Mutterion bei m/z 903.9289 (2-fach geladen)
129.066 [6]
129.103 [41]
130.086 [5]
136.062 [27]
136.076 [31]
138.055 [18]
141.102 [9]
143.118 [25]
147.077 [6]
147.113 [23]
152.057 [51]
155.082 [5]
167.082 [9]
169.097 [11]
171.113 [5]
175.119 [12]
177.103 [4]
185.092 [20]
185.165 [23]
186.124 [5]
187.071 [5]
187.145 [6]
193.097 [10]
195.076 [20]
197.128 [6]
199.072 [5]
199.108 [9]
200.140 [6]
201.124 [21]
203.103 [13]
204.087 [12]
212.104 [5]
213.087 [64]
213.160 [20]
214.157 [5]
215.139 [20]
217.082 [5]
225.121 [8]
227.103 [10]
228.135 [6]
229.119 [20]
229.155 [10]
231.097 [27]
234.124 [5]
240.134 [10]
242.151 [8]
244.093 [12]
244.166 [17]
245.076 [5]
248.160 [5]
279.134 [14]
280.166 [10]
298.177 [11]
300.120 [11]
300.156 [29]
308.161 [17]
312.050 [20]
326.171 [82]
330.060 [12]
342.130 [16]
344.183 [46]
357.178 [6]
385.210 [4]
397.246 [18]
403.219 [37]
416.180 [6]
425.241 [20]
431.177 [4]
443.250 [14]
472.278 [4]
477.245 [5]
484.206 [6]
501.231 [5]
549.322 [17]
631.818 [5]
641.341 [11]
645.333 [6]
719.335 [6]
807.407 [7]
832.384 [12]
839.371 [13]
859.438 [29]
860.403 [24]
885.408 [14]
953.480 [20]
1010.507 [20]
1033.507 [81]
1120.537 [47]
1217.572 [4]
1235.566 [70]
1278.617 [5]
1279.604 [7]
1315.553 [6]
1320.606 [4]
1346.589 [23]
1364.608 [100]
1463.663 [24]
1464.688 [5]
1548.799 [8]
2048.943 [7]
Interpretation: ETLVEDSPEEESTLTK (99%)
Formula: C75H123N17O34; Precursor mass error: +0.8 ppm; Intensity explained: 45%; Bond coverage: 10 of 15; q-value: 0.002; Protein's organism: Mus musculus; Termini: one end was not made by the enzyme; Order not shown by the fragments: E1-T2, P8-E9, S12-L14
Peak labels:
| m/z | ion |
|---|---|
| 147.113 | y1 +K |
| 248.160 | y2 +T |
| 549.322 | y5 +STL |
| 807.407 | y7 +EE |
| 1033.507 | y9 +PE |
| 1120.537 | y10 +S |
| 1235.566 | y11 +D |
| 1364.608 | y12 +E |
| 1463.663 | y13 +V |
| 231.097 | b2 +ET |
| 344.183 | b3 +L |
| 443.250 | b4 +V |
| 129.103 | y1-18 |
| 130.086 | y1-17 |
| 1346.589 | y12-18 |
| 213.087 | b2-18 |
| 326.171 | b3-18 |
| 425.241 | b4-18 |
| 203.103 | a2 |
| 300.120 | int. DSP |
| 403.219 | int. STLT |
| 431.177 | int. VEDS |

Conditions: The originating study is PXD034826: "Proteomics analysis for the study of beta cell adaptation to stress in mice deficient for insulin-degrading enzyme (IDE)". The specimen is from Mus musculus. Sample details: strain: NOD; material: pancreatic islets. enzyme=trypsin. Instrument of acquisition: timsTOF. Fragment m/z values are singly charged equivalents where a charge could be assigned, and as recorded otherwise.